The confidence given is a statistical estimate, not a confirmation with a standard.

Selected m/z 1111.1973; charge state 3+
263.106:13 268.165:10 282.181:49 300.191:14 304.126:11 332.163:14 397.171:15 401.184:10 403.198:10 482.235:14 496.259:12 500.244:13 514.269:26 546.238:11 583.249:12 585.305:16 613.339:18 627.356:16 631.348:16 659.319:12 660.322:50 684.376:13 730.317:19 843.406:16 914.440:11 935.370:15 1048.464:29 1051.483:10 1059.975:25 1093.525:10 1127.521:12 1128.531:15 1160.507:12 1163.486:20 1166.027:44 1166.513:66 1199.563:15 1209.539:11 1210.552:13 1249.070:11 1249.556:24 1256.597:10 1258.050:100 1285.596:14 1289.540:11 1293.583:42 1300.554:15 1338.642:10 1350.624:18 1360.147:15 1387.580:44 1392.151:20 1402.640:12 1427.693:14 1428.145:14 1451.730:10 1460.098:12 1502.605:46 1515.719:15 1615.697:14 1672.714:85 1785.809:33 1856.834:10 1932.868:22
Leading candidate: VSLISM[Oxidation]LAPSPDWFVGIDSHDLC[Carbamidomethyl]DNGQWR
Match confidence: toss-up, 50%
Next best: VSLISMLAPSPDW[Oxidation]FVGIDSHDLC[Carbamidomethyl]DNGQWR [long shot, 35%]; none of these [long shot, 15%]
Precursor neutral mass: 3330.570 Da
Ion assignments under the best match: b3-H2O at 282.181; b3 at 300.191; int M[Oxidation]LA at 332.163; int PSPD at 397.171; int PDWF at 546.238; int PSPDW at 583.249; y5 at 660.322; int PSPDWF at 730.317; y7 at 935.370; y8 at 1048.464; y9 at 1163.486; y10 at 1300.554; y11 at 1387.580; y12 at 1502.605; y13 at 1615.697; y14 at 1672.714

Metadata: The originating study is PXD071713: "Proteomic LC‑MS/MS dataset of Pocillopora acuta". Sample origin: Pocillopora acuta. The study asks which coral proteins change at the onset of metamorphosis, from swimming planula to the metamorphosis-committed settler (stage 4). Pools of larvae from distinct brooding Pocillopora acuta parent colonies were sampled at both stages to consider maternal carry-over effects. Experimental condition: material: whole larvae (pool of 10); time: stage 4 settler. The peptides come from proteins digested with trypsin. The instrument was Q Exactive HF, and the fragmentation method was HCD.